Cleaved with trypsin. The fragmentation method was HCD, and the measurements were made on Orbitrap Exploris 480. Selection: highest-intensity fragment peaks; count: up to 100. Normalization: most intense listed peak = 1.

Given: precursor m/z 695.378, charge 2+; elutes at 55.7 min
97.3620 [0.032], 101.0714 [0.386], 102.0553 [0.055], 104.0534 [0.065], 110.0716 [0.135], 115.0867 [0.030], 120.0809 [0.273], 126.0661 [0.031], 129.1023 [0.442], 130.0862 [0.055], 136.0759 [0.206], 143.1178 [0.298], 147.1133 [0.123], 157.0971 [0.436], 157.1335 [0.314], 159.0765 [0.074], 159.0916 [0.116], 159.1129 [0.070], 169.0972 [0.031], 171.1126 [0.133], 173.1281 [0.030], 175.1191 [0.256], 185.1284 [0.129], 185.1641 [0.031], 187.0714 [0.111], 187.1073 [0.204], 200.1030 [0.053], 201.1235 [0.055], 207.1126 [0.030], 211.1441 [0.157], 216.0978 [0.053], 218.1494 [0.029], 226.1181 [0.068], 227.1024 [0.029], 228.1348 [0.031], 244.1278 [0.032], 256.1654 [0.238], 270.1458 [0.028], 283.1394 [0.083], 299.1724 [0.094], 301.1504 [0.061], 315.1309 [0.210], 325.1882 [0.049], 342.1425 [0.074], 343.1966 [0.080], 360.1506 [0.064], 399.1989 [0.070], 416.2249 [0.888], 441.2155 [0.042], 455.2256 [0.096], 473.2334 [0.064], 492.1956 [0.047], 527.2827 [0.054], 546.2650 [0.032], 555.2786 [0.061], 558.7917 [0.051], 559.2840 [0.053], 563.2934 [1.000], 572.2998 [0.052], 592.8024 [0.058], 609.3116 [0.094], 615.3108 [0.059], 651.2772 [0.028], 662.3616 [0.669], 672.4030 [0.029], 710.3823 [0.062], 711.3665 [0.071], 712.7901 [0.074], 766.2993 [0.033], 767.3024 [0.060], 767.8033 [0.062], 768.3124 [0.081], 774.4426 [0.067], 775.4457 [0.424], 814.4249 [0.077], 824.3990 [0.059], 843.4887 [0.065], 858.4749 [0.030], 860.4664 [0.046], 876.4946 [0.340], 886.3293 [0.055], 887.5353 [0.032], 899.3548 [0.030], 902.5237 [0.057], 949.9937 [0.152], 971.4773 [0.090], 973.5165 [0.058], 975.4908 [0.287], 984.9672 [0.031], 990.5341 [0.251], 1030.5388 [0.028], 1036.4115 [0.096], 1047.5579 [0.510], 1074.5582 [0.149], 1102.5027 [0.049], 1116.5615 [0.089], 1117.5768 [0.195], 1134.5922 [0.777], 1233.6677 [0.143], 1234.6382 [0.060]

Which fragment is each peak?
175.1191 [y1+ +R], 416.2249 [y4+ +PSG], 563.2934 [y5+ +F], 662.3616 [y6+ +V], 775.4457 [y7+ +L], 876.4946 [y8+ +T], 990.5341 [y9+ +N], 1047.5579 [y10+ +G], 1134.5922 [y11+ +S], 1233.6677 [y12+ +V], 157.0971 [b2+ +GV], 256.1654 [b3+ +V], 343.1966 [b4+ +S], 615.3108 [b7+ +GNT], 399.1989 [y4-NH3+], 546.2650 [y5-NH3+], 858.4749 [y8-H2O+], 973.5165 [y9-NH3+], 1030.5388 [y10-NH3+], 558.7917 [y11-H2O++], 559.2840 [y11-NH3++], 325.1882 [b4-H2O+], 710.3823 [b8-H2O+], 711.3665 [b8-NH3+], 129.1023 [a2+], 159.1129 [internal VS-CO], 169.0972 [internal VS-H2O], 187.1073 [internal VS], 216.0978 [internal NT], 226.1181 [internal VSG-H2O], 244.1278 [internal VSG], 360.1506 [internal SGNT], 120.0809 [Imm-F]

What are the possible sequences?
GVVSGNTLVFPSGR [0.99]
Probable second peptide in the scan: GEQVDGMDVLAVR/2 at m/z 694.84, with 187.0714 [b2+], 315.1309 [b3+], 672.4030 [y6+], 860.4664 [y8+], 975.4908 [y9+], 1074.5582 [y10+]